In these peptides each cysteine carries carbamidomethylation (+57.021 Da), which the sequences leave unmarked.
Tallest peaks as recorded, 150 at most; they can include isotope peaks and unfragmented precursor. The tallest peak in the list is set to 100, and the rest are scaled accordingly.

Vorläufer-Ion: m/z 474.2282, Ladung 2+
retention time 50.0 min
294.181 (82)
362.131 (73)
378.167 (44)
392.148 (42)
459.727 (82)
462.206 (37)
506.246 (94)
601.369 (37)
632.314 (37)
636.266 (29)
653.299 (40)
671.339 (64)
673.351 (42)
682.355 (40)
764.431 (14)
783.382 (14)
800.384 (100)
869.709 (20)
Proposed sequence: FEDYVFK
Probability: 0.99
Next best: n/a
Formula: C47H62N8O13
Matched intensity: 41%
Cleavages seen: 4 of 6
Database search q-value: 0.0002
Source protein: Pimeloyl-ACP methyl ester carboxylesterase (SAMN05444388_10690, A0A1M5PX51)
Organism: Flavobacterium johnsoniae
Residues the ladder does not order: Y4-V5, F6-K7
Fragment assignments:
  294.181 y2
  671.339 y5
  800.384 y6
  392.148 b3
  636.266 b5-H2O
  378.167 DYV internal

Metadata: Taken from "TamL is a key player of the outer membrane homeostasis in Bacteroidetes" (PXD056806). The sample derives from Flavobacterium johnsoniae. The sample: medium: CYE medium. The peptides result from digestion with trypsin. Tandem mass spectra were obtained on timsTOF Pro.